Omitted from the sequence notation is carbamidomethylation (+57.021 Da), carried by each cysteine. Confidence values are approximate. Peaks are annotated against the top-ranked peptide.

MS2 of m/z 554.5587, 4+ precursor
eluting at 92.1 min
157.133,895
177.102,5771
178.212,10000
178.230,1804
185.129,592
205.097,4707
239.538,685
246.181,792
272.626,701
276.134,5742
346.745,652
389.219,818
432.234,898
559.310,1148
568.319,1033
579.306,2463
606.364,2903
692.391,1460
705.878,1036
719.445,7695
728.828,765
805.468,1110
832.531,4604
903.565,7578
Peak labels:
- y3 +AWR, 432.234
- y4 +F, 579.306
- y5 +L, 692.391
- y6 +L, 805.468
- b10++, 568.319
- b12++ +FQ, 705.878
- b10-H2O++, 559.310
Best hit: KHLNTQQLTAFQLLFAWR
Est. probability: 90%
Theoretical neutral mass: 2214.2062 Da
Mass error: -0.2 ppm
Explained intensity: 14%
Bond coverage: 5 of 17
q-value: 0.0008
From protein: Exosome complex component 10 (EXOSC10, Q01780)
Location: 500-517
Observed mass: 2214.206 Da
Apparently also in the isolation window: GFALLNFVVK/2 at m/z 554.33, with b2 205.097, y2 246.181, b3 276.134, b4 389.219, y5 606.364, y6 719.445, y7 832.531, y8 903.565

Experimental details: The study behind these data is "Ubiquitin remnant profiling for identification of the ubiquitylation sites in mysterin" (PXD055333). Species: Homo sapiens. Experimental condition: strain: HEK293T; material: cells; genotype: mysterin RING finger and RZ finger mutant (H4014N/H4509A) overexpression; extract: K-ε-GG ubiquitin remnant peptide enrichment. The protein sample was treated with trypsin for digestion. Precursors were fragmented using HCD; instrument: Orbitrap Fusion Lumos.